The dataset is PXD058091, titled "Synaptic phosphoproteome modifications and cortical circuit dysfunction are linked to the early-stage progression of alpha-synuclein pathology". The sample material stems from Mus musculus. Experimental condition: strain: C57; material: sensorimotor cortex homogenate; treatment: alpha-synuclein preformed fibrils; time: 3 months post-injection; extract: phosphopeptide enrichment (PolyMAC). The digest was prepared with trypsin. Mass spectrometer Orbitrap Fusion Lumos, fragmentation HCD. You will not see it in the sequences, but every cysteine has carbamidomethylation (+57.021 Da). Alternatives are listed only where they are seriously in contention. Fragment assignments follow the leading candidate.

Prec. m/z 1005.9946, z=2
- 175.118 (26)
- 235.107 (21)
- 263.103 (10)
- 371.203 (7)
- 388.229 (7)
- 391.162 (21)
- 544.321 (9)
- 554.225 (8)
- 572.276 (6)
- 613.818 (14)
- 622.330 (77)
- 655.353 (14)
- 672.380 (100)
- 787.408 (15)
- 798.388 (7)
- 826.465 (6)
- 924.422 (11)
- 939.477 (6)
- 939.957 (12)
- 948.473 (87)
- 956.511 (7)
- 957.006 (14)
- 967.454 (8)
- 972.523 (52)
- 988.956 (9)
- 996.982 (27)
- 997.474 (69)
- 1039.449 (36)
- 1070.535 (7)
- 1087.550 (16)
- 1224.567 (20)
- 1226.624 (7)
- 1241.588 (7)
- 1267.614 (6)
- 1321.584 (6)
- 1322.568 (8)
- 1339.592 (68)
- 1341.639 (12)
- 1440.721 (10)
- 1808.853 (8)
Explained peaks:
* 175.118 = y1
* 388.229 = y3
* 544.321 = y5
* 672.380 = y6
* 787.408 = y7
* 972.523 = y9
* 1087.550 = y10
* 622.330 = y11^2
* 948.473 = y16^2
* 263.103 = b2
* 391.162 = b3
* 554.225 = b4
* 924.422 = b7
* 1039.449 = b8
* 1224.567 = b10
* 1339.592 = b11
* 371.203 = y3-NH3
* 655.353 = y6-NH3
* 1226.624 = y11-NH3
* 613.818 = y11-NH3^2
* 1440.721 = y13-NH3
* 939.957 = y16-NH3^2
* 1321.584 = b11-H2O
* 1322.568 = b11-NH3
* 235.107 = a2
* 996.982 = precursor-H2O^2
* 997.474 = precursor-NH3^2
Hits:
1. DFQYVDRDGKDQGVNVR - 90%
Modifications: none | Elemental formula: C85H131N27O30 | Calculated mass: 2009.9555 Da | Precursor error: +9.5 ppm | Explained intensity: 88% | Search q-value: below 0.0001 | Organism: Mus musculus | Observed mass: 2009.975 Da | Stretches of unproven order: V5-D6, G9-K10, G13-V14, N15-V16